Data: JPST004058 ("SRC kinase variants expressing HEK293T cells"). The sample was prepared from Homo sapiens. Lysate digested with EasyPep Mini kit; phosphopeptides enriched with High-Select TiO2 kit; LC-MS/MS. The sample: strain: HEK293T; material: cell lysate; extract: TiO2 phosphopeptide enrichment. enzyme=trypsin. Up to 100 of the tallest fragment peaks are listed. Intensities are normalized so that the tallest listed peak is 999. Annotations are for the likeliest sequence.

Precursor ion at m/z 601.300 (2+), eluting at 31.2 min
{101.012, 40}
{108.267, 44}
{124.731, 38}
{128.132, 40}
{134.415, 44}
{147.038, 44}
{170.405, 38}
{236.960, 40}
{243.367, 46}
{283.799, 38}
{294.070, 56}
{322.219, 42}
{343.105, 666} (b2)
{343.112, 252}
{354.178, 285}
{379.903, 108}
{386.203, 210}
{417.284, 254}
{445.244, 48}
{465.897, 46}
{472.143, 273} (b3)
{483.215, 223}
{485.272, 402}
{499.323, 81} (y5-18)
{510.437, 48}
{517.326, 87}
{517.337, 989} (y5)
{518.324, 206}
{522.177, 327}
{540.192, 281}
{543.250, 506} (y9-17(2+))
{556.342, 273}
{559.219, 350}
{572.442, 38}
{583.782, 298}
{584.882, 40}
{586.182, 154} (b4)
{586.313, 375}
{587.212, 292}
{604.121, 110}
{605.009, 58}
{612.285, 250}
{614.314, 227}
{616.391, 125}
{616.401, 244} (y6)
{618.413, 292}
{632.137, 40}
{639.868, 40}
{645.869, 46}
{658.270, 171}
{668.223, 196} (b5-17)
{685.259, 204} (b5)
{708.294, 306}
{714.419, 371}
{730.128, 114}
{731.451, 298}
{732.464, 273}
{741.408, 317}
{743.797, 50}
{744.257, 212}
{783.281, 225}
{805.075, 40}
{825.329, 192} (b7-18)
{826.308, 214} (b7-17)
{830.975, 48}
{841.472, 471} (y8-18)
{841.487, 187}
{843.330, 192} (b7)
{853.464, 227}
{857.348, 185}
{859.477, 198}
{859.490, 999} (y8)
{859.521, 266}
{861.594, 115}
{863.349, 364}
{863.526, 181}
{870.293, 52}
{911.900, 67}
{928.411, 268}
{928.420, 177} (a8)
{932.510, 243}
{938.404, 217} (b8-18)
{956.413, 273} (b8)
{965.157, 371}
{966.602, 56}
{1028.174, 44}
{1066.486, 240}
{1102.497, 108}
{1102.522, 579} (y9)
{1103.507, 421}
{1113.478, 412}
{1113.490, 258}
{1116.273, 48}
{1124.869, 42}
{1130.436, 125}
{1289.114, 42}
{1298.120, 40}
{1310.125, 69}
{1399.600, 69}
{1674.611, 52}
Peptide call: VY(ph)ENVTGLVK - 0.99
Modified residues: phosphorylation on Y2
Molecular formula: C51H85N12O19P
Calculated monoisotopic mass: 1200.5792 Da
Intensity explained: 33%
Bond coverage: 7 of 9
Protein match: Focal adhesion kinase 1 (PTK2, Q05397)
Species: Homo sapiens
Neutral mass: 1200.585 Da
Order not shown by the fragments: T6-G7, V9-K10